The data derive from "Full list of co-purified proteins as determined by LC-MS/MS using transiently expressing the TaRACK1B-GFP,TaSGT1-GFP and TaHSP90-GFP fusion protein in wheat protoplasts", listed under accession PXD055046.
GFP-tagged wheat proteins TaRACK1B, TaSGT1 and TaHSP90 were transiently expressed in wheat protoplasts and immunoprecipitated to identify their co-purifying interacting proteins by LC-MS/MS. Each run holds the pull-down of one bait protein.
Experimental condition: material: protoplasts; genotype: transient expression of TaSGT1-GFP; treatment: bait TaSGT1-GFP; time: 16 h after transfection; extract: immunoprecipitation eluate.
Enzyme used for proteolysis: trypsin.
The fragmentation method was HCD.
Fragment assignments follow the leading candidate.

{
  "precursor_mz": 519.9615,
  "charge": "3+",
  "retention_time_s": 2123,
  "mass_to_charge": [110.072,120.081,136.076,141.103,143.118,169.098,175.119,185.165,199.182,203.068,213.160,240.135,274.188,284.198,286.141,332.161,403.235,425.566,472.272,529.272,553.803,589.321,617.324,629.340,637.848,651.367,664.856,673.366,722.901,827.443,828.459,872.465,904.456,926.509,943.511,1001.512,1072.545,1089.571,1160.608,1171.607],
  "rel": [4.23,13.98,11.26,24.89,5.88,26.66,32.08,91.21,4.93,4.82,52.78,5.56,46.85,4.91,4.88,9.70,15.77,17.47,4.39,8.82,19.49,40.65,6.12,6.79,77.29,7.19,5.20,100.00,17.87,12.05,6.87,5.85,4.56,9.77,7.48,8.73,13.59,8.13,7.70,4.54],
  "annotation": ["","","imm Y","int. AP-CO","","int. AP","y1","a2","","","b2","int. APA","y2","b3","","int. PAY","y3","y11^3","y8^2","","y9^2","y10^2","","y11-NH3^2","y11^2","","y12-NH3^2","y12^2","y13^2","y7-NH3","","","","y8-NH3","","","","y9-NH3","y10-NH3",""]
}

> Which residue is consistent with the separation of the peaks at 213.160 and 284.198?
Observed 71.038, residue mass 71.037, matched to alanine (A).

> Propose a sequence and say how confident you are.
1) LVAPAYVAVRDEVR, probability 99%